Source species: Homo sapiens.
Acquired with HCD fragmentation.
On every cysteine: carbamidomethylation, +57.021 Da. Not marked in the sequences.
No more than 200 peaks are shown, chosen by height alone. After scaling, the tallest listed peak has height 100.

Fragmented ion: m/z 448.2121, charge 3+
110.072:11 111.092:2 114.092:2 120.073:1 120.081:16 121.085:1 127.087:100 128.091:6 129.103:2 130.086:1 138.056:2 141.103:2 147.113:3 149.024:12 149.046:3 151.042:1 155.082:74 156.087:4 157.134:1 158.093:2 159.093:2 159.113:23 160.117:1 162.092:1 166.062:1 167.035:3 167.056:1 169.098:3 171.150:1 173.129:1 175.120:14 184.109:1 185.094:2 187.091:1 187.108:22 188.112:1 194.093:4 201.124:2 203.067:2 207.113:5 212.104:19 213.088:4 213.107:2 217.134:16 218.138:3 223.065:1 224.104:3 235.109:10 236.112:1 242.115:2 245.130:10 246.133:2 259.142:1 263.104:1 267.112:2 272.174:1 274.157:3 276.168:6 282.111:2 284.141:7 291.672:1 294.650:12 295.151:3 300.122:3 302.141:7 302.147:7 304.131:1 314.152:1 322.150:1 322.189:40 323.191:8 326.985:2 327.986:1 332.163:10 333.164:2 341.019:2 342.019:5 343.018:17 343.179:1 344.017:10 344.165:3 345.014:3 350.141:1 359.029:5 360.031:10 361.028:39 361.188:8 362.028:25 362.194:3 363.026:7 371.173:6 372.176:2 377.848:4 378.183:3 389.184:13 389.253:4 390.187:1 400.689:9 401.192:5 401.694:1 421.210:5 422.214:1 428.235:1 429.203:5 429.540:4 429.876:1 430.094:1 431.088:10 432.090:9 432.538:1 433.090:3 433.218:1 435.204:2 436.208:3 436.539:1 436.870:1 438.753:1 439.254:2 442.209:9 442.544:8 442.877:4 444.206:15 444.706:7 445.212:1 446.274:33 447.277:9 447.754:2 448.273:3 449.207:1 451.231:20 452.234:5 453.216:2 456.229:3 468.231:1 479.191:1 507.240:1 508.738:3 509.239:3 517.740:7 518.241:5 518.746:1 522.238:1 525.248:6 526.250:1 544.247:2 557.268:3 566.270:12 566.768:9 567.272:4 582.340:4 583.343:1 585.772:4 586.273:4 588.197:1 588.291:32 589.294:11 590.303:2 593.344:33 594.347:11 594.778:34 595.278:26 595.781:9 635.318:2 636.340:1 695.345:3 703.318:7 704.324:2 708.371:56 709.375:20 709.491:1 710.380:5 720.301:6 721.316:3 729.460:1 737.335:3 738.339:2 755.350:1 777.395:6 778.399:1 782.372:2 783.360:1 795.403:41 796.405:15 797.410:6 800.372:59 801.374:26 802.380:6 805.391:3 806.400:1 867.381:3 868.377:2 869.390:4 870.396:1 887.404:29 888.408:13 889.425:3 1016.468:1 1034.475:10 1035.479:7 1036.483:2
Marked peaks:
| m/z | ion |
|---|---|
| 127.087 | a_2 |
| 155.082 | b_2 |
| 800.372 | y_6 |
| 322.189 | y_2 |
| 594.778 | y_10^2 |
| 588.291 | y_4 |
| 887.404 | y_7 |
| 595.278 | y_10^2 isotope |
| 801.374 | y_6 isotope |
| 451.231 | y_3 |
| 212.104 | b_3 |
| 120.081 | Imm-F |
| 217.134 | PF-28 internal |
| 444.206 | y_7^2 |
| 175.120 | y_1 |
| 389.184 | GPFS internal |
| 888.408 | y_7 isotope |
| 566.270 | y_9^2 |
| 294.650 | y_4^2 |
| 589.294 | y_4 isotope |
| 110.072 | Imm-H |
| 245.130 | PF internal |
| 332.163 | PFS internal |
| 235.109 | FS internal |
| 1034.475 | y_8 |
| 566.768 | y_9^2 isotope |
| 442.209 | parent-18^3 |
| 400.689 | y_6^2 |
| 595.781 | y_10^2 2nd isotope |
| 323.191 | y_2 isotope |
| 442.544 | parent-18^3 isotope |
| 703.318 | y_5 |
| 1035.479 | y_8 isotope |
| 517.740 | y_8^2 |
| 444.706 | y_7^2 isotope |
| 128.091 | a_2 isotope |
| 525.248 | b_6-18 |
| 802.380 | y_6 2nd isotope |
| 452.234 | y_3 isotope |
| 207.113 | FS-28 internal |
| 518.241 | y_8^2 isotope |
| 401.192 | y_6^2 isotope |
| 429.203 | y_11^3 |
| 442.877 | parent-18^3 2nd isotope |
| 567.272 | y_9^2 2nd isotope |
| 377.848 | y_9^3 |
| 213.088 | PD internal |
| 429.540 | y_11^3 isotope |
| 156.087 | b_2 isotope |
| 586.273 | y_10-18^2 isotope |
| 869.390 | y_7-18 |
| 585.772 | y_10-18^2 |
| 194.093 | b_3-18 |
| 295.151 | y_4^2 isotope |
| 509.239 | y_8-18^2 isotope |
| 378.183 | y_9^3 isotope |
| 456.229 | b_5 |
| 508.738 | y_8-18^2 |
| 737.335 | b_8-18 |
| 300.122 | SPD internal |
| 218.138 | PF-28 internal isotope |
| 435.204 | y_7-18^2 |
| 738.339 | b_8-18 isotope |
| 704.324 | y_5 isotope |
| 282.111 | SPD-18 internal |
| 246.133 | PF internal isotope |
| 590.303 | y_4 2nd isotope |
| 267.112 | HE internal |
| 158.093 | y_1-17 |
| 213.107 | b_3 isotope |
| 1036.483 | y_8 2nd isotope |
| 333.164 | PFS internal isotope |
| 185.094 | SP internal |
| 433.218 | y_3-18 |
| 1016.468 | y_8-18 |
| 390.187 | GPFS internal isotope |
| 518.746 | y_8^2 2nd isotope |
| 526.250 | b_6-18 isotope |
| 401.694 | y_6^2 2nd isotope |
| 870.396 | y_7-18 isotope |
| 479.191 | PDHE internal |
| 184.109 | a_3 |
| 429.876 | y_11^3 2nd isotope |
| 314.152 | PFS-18 internal |
| 121.085 | Imm-F isotope |
| 236.112 | FS internal isotope |
| 445.212 | y_7^2 2nd isotope |
Proposed peptide: GPGPFSPDHEFR
Est. probability: 99%
Other contenders: nothing close
Modifications: none | Monoisotopic mass: 1341.6102 Da | Matched intensity: 58% | Observed mass: 1341.614 Da
Another precursor seems to contribute: VSDFGLTR/2 at m/z 447.74, with b_2 187.108, y_2 276.168, y_3 389.253, y_4 446.274, b_4 449.207, y_5 593.344, y_6 708.371, y_7 795.403